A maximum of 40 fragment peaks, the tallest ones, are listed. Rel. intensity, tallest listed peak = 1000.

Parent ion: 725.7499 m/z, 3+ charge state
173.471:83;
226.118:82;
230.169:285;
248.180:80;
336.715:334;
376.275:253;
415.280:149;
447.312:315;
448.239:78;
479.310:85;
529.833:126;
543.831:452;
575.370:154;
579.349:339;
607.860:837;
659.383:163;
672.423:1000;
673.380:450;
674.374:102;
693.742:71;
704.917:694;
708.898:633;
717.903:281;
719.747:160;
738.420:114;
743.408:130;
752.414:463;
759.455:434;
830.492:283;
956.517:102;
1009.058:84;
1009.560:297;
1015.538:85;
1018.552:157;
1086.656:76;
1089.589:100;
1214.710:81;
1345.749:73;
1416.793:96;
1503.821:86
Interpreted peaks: 376.275 -> y(1), 447.312 -> y(2), 575.370 -> y(3), 672.423 -> y(4), 336.715 -> y(4) 2+, 759.455 -> y(5), 830.492 -> y(6), 1018.552 -> y(8), 1089.589 -> y(9), 415.280 -> b(3) 2+, 479.310 -> b(4) 2+, 1086.656 -> b(5), 543.831 -> b(5) 2+, 579.349 -> b(6) 2+, 1214.710 -> b(7), 607.860 -> b(7) 2+, 1345.749 -> b(8), 673.380 -> b(8) 2+, 1416.793 -> b(9), 708.898 -> b(9) 2+, 1503.821 -> b(10), 752.414 -> b(10) 2+, 743.408 -> b(10)-H2O 2+, 719.747 -> prec-H2O 3+, 226.118 -> int. PQ, 230.169 -> intact tag
ID: (tmt)-K(tmt)LEQEAGMASPQAK(tmt) 99%
PTMs: a TMT 6/10/11-plex tag on the N-terminus, a TMT 6/10/11-plex tag on K1 and a TMT 6/10/11-plex tag on K14
Chemical formula: C86[13C]12H166N21[15N]3O28S
Share of listed intensity explained: 76%
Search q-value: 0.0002
Protein: MoaB/Mog domain-containing protein (CTHT_0034580, G0S6E0)
Measured neutral mass: 2174.228 Da
Order not fixed by the main ion series: K1-E3

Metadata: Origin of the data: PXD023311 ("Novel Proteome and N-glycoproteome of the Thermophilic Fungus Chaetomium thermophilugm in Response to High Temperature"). Source organism: Thermochaetoides thermophila. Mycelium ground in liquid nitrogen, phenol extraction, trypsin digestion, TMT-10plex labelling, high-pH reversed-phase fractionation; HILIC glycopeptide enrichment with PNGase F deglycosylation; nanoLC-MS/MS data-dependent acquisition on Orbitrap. Conditions of this sample: strain: CGMCC 3.17990; material: mycelium; medium: CCM medium; time: 3 days growth; temperature: 30, 50 and 55 °C mixed in one TMT set; fraction: 3. Peptides were generated by digestion with trypsin. Run on Q Exactive Plus, fragmented with HCD.